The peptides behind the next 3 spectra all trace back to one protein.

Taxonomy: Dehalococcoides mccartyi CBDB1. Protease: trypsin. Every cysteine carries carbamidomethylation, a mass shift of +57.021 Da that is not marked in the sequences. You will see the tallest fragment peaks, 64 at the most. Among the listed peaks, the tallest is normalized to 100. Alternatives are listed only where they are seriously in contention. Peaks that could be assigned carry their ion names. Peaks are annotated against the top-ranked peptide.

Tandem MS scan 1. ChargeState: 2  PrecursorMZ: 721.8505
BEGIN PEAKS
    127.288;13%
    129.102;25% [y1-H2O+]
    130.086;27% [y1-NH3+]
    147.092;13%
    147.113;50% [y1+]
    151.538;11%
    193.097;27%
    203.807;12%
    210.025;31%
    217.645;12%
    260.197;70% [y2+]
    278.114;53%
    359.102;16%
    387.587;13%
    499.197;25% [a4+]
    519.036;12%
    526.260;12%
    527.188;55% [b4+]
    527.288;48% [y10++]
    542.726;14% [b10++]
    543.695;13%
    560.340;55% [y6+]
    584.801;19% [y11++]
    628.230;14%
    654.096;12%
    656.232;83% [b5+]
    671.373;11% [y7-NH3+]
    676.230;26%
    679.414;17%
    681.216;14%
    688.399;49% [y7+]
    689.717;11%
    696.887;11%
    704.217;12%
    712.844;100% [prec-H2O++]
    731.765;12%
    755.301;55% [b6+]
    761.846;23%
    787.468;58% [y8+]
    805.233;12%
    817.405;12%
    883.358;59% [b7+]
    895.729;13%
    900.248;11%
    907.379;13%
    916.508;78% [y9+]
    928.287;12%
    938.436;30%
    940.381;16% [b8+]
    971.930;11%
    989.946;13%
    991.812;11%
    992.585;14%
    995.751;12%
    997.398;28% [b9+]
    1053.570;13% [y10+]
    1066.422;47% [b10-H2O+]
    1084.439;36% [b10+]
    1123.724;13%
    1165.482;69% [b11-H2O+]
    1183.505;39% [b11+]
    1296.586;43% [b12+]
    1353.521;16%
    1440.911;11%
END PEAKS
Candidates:
1) (-17.03)-QYDHEVQGGSVLK: 99%

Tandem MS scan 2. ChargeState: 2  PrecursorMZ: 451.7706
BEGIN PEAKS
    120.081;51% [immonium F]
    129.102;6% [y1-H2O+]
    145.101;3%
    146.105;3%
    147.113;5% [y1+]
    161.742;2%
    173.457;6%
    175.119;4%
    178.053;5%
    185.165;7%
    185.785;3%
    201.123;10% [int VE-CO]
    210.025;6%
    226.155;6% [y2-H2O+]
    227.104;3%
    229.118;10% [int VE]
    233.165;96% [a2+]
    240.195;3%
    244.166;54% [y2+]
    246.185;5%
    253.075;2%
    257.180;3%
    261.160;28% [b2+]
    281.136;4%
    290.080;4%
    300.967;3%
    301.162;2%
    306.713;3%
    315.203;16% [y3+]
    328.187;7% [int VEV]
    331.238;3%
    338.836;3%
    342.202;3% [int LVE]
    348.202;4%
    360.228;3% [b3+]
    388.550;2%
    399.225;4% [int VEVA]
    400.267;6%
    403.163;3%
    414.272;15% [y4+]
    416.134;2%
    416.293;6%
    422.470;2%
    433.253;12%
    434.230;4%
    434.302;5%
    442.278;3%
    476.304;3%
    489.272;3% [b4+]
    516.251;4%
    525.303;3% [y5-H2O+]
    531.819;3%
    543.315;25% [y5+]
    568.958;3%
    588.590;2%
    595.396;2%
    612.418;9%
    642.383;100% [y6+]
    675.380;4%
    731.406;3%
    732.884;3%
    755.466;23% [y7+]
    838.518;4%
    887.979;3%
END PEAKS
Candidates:
1) FLVEVAPK: 99%

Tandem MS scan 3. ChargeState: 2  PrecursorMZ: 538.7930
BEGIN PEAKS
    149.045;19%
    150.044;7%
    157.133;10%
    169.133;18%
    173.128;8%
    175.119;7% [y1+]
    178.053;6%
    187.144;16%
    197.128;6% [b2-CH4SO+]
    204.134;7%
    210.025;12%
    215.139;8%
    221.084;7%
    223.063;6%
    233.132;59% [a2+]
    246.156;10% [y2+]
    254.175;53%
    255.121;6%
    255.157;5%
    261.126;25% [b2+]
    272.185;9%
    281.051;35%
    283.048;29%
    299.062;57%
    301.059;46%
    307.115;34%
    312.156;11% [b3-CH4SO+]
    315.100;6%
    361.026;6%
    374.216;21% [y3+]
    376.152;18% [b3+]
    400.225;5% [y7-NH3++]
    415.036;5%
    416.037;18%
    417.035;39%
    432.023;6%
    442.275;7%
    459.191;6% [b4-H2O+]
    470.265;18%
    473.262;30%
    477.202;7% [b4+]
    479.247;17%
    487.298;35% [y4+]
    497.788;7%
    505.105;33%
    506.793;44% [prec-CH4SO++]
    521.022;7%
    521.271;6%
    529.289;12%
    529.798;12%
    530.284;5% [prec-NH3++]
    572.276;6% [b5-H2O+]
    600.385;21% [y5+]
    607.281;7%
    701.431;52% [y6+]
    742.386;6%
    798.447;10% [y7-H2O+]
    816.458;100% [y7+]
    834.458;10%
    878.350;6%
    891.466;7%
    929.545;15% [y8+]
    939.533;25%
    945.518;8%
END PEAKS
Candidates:
1) M(+15.99)LDTLLQAR: 99%

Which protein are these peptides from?
Phosphoribosylformylglycinamidine synthase subunit PurL (purL, A0A916KLS6).

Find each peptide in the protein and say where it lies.
MLDTLLQAR (453-461), QYDHEVQGGSVLK (621-633), FLVEVAPK (891-898).

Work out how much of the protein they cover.
30 of its 953 residues (3%).